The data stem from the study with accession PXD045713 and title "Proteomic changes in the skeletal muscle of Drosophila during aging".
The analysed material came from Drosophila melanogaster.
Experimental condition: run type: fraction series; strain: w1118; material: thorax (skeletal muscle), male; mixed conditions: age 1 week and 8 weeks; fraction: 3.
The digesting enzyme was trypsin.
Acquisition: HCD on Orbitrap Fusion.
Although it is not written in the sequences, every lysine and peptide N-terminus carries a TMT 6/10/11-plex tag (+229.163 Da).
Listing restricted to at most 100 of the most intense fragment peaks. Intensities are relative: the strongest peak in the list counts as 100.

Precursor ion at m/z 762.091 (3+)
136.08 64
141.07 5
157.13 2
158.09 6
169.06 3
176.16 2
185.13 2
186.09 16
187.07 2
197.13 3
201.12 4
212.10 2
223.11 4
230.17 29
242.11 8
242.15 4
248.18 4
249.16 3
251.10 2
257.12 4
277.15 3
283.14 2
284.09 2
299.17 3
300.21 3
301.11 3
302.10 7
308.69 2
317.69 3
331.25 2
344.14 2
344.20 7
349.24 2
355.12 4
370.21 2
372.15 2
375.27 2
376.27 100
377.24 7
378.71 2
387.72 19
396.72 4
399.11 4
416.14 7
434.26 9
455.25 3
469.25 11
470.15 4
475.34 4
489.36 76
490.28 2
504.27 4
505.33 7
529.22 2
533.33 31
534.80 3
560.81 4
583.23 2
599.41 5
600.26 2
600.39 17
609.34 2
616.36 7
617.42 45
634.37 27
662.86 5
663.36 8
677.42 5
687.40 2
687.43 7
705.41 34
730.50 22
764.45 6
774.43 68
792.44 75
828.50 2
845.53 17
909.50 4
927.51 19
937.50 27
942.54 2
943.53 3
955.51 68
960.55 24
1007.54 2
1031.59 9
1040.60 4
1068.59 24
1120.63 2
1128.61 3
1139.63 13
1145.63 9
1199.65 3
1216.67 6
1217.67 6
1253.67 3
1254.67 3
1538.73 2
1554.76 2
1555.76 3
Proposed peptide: FGVTASYLANADDLQIK
Probability: 0.99
Mods: only the fixed ones
Formula: C98[13C]8H168N22[15N]2O31
Theoretical neutral mass: 2283.2516 Da
Intensity explained: 86%
Protein match: Glutamate synthase [NADH] (Glts, M9NFH8)
Position in protein: 1016-1032
Observed mass: 2283.251 Da
Residues whose order the peaks leave open: none
Fragment ions: {"136.08": "imm(Y)", "157.13": "int(LA-CO)", "158.09": "int(AN-CO)", "185.13": "int(LA)", "186.09": "int(AN)", "187.07": "int(AD)", "201.12": "int(VT)", "223.11": "int(SY-CO)", "230.17": "whole tag", "242.15": "int(LQ)", "249.16": "int(YL-CO)", "251.10": "int(SY)", "257.12": "int(ANA)", "277.15": "int(YL)", "299.17": "int(LAN)", "301.11": "int(NAD)", "302.10": "int(ADD)", "344.14": "int(DDL)", "349.24": "a1", "370.21": "int(LANA)", "372.15": "int(ANAD)", "376.27": "y1", "377.24": "b1", "416.14": "int(NADD)", "434.26": "b2", "489.36": "y2", "505.33": "a3", "533.33": "b3", "599.41": "y3-H2O", "600.39": "y3-NH3", "616.36": "b4-H2O", "617.42": "y3", "634.37": "b4", "677.42": "a5", "687.40": "b5-H2O", "705.41": "b5", "730.50": "y4", "764.45": "a6", "774.43": "b6-H2O", "792.44": "b6", "828.50": "y5-NH3", "845.53": "y5", "927.51": "a7", "937.50": "b7-H2O", "942.54": "y6-H2O", "943.53": "y6-NH3", "955.51": "b7", "960.55": "y6", "1031.59": "y7", "1040.60": "a8", "1068.59": "b8", "1128.61": "y8-NH3", "1139.63": "b9", "1145.63": "y8", "1199.65": "y9-NH3", "1216.67": "y9", "1217.67": "y9 iso1", "1253.67": "b10", "1254.67": "b10 iso1", "1554.76": "b13", "1555.76": "b13 iso1"}